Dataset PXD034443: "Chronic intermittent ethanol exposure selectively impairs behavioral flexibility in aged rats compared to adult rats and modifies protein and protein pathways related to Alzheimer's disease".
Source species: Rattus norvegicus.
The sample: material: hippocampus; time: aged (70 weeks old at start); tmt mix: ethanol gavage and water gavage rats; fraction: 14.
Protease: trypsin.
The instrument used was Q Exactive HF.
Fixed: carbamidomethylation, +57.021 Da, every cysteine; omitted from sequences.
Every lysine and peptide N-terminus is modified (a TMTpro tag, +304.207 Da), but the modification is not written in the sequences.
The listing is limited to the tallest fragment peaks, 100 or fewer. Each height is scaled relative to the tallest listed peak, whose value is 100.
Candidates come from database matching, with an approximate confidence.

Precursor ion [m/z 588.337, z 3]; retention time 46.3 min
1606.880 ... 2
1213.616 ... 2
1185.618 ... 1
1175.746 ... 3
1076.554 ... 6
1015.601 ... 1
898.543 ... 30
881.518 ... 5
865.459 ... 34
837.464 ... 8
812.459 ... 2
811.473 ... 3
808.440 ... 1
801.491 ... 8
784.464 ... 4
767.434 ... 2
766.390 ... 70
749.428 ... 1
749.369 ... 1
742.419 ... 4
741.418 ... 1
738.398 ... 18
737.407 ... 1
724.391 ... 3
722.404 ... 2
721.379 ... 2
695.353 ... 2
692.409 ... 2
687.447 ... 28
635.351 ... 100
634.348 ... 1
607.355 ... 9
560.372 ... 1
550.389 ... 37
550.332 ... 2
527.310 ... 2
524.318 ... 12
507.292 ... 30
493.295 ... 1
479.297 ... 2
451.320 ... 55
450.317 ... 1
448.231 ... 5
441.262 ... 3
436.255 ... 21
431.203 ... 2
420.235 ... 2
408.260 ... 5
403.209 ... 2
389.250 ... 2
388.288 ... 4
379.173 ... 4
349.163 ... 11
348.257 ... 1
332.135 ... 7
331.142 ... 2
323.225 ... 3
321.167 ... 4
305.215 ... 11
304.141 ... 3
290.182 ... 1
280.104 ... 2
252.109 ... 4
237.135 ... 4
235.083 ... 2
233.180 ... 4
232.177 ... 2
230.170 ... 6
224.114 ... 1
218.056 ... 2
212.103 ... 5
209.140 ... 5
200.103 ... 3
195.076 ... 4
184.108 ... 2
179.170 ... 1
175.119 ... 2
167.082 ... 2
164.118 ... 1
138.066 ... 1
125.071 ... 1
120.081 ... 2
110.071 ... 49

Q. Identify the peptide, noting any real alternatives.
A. MAQMVPNHVK
Match probability: 0.99

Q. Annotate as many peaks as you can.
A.
451.320: y1
550.389: y2
687.447: y3
801.491: y4
898.543: y5
436.255: b1
507.292: b2
635.351: b3
766.390: b4
865.459: b5
1076.554: b7
1213.616: b8
784.464: y4-NH3
881.518: y5-NH3
441.262: y5-NH3++
749.369: b4-NH3
408.260: a1
479.297: a2
607.355: a3
738.398: a4
837.464: a5
1185.618: a8
184.108: internal-PN-CO
200.103: internal-AQ
209.140: internal-HV-CO
212.103: internal-PN
224.114: internal-NH-CO
237.135: internal-HV
252.109: internal-NH
331.142: internal-AQM
349.163: internal-PNH
448.231: internal-VPNH
110.071: imm H
305.215: intact tag

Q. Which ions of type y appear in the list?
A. y1, y2, y3, y4 and y5.

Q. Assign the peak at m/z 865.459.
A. m/z 865.459 is due to b5, that is, the first 5 residues (MAQMV), charge 1+.

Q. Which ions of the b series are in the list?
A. b1, b2, b3, b4, b5, b7 and b8.